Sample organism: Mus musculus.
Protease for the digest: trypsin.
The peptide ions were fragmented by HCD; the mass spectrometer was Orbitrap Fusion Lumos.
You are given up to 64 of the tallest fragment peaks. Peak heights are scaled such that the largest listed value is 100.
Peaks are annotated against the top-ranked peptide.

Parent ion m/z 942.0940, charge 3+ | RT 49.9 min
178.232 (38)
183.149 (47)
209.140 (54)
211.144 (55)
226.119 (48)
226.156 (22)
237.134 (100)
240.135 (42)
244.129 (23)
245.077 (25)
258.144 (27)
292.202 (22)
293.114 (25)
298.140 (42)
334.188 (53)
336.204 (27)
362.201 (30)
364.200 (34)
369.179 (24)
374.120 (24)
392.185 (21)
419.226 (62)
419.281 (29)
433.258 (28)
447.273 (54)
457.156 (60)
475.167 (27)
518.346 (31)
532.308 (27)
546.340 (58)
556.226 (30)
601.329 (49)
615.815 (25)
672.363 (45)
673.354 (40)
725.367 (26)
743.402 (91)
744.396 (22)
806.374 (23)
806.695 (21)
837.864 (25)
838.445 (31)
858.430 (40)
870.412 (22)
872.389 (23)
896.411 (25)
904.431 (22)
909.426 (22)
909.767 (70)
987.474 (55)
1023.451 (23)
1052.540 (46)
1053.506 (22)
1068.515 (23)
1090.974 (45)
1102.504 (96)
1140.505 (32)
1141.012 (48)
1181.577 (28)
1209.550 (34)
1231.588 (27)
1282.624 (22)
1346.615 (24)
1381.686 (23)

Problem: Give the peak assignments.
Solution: 362.20 y3 +SQK, 419.23 y4 +G, 532.31 y5 +L, 211.14 b2 +LP, 447.27 b4 +VH, 546.34 b5 +V, 838.45 b7 +YE, 1052.54 b9 +VD, 1181.58 b10 +E, 870.41 b15++, 258.14 y2-NH3, 601.33 y6-H3PO4, 672.36 y7-H3PO4, 743.40 y8-H3PO4, 858.43 y9-H3PO4, 987.47 y10-H3PO4, 1102.50 y11-H3PO4, 1090.97 y20-H3PO4++, 1140.51 y21-H3PO4++, 292.20 b3-H2O, 183.15 a2, 518.35 a5, 909.43 prec-H3PO4+++, 209.14 int VH-CO, 237.13 int VH, 244.13 int DK, 245.08 int DE, 293.11 int YE, 334.19 int PVH, 336.20 int VHV, 374.12 int DEE, 433.26 int PVHV, 725.37 int PVHVYE, 909.77 prec-H3PO4+++ M+1, 1141.01 y21-H3PO4++ M+1

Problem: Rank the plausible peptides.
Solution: LPVHVYEVDEEADKDEDAAS(ph)LGSQK (0.99)

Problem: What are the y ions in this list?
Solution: y3, y4 and y5.

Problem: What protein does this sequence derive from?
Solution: Dedicator of cytokinesis protein 9 (Dock9, Q8BIK4), residues 159 to 183.